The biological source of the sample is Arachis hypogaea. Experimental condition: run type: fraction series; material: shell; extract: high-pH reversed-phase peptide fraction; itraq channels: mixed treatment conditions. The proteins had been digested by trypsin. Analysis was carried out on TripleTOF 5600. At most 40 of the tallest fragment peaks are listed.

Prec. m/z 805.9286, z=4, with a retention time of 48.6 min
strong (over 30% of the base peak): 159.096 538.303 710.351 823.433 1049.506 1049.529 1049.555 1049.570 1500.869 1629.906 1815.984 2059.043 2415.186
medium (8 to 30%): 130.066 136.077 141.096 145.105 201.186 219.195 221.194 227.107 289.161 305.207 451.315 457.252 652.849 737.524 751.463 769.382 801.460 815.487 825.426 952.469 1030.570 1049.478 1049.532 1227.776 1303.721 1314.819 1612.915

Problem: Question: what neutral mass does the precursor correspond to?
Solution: 3219.685 Da, found by subtracting 1.00728 from the m/z and multiplying the difference by 4.

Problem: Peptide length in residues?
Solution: It has 22 residues.

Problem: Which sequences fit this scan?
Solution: {"[iTRAQ8plex]-K[iTRAQ8plex]LYTLSADEWENIPEIGDYSLR": 0.99}

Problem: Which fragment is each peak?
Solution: 136.08 imm. Y; 538.30 y4; 710.35 y6; 737.52 b1; 823.43 y7; 952.47 y8; 1049.53 y9; 1227.78 b5; 1314.82 b6; 1500.87 b8; 1612.92 b9-17; 1629.91 b9; 1815.98 b10